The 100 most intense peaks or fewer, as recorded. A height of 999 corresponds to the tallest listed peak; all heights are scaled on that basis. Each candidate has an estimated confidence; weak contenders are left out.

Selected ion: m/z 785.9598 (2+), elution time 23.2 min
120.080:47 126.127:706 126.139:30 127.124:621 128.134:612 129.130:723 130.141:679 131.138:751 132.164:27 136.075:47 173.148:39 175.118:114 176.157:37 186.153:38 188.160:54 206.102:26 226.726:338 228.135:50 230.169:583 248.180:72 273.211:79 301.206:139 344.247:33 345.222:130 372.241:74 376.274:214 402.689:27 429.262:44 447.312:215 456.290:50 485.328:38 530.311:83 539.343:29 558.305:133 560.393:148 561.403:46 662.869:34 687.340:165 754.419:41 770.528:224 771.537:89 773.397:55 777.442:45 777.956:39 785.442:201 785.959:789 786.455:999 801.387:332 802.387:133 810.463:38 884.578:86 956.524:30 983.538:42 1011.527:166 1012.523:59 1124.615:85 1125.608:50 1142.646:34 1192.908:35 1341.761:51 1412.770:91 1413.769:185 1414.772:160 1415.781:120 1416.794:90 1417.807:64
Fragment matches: prec++ 13C 786.455, prec++ 785.959, reporter ion 131.138, reporter ion 129.130, reporter ion 126.127, reporter ion 130.141, reporter ion 127.124, reporter ion 128.134, tag ion 230.169, b6 801.387, y5 770.528, y2 447.312, y1 376.274, b8 1011.527, b5 687.340, y3 560.393, b1 301.206, b4 558.305, b6 13C 802.387, y5 13C 771.537, y6 884.578, b9 1124.615, a4 530.311, a1 273.211, b2 372.241, b8 13C 1012.523, a6 773.397, b9 13C 1125.608, y3 13C 561.403, prec-NH3++ 777.442, b3 429.262, a8 983.538, prec-NH3++ 13C 777.956, y8 1142.646, a2 344.247
Best hit: (tmt)-AAGEENPLLAK(tmt) (confident, 99%)
Elemental formula: C64[13C]8H121N15[15N]2O21
Calculated mass: 1569.9132 Da
Explained intensity: 80%
Backbone bonds with an ion: 9 of 10
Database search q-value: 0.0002
Measured neutral mass: 1569.905 Da
Order taken from the database: P7-L8

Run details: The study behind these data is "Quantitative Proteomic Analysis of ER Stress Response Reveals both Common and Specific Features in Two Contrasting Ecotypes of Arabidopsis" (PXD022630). The sample analysed here came from Arabidopsis thaliana. Recorded for this sample: material: whole seedlings. The proteins underwent trypsin digestion. Instrument: Q Exactive (fragmentation by HCD).